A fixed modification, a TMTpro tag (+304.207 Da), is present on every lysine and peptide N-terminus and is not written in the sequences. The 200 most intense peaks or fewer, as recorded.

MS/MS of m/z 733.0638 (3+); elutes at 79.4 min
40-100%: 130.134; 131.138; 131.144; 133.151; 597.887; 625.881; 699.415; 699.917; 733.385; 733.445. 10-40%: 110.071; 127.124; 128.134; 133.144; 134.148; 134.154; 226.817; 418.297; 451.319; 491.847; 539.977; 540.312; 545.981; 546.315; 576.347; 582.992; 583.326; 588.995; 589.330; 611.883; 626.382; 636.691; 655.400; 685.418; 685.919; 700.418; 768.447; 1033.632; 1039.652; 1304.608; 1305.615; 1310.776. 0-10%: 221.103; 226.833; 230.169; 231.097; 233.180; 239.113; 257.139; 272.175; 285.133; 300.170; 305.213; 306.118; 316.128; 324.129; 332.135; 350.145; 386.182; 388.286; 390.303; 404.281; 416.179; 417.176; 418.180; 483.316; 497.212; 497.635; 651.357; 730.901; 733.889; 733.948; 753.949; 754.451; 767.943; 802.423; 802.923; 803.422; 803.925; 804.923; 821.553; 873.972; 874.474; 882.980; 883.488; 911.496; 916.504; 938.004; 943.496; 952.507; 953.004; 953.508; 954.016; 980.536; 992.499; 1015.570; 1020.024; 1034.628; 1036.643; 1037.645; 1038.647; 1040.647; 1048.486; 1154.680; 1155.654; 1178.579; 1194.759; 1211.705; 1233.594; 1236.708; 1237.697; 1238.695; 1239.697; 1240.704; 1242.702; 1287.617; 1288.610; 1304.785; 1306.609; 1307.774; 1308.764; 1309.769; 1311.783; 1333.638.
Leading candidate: IDKEGVFHTEWLD (very likely)
Chemical formula: C89[13C]14H155N19[15N]4O29 | Explained intensity: 44% | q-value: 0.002 | Observed mass: 2196.170 Da | Order taken from the database: D2-K3, E4-G5, T9-E10, W11-D13
Annotation: 110.071 = imm H; 127.124 = reporter ion; 128.134 = reporter ion; 130.134 = reporter ion; 131.138 = reporter ion; 131.144 = reporter ion; 133.144 = reporter ion; 133.151 = reporter ion; 134.148 = reporter ion; 134.154 = reporter ion; 305.213 = cleaved tag; 386.182 = internal FHT; 390.303 = a1; 417.176 = internal TEW; 418.180 = internal TEW 13C; 418.297 = b1; 483.316 = b3 2+; 576.347 = b5 2+; 625.881 = b6 2+; 626.382 = b6 2+ 13C; 699.415 = b7 2+; 699.917 = b7 2+ 13C; 700.418 = b7 2+ 13C2; 767.943 = b8 2+; 768.447 = b8 2+ 13C; 882.980 = b10 2+; 883.488 = b10 2+ 13C

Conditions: Digested with trypsin. The peptides were measured on Orbitrap Fusion Lumos.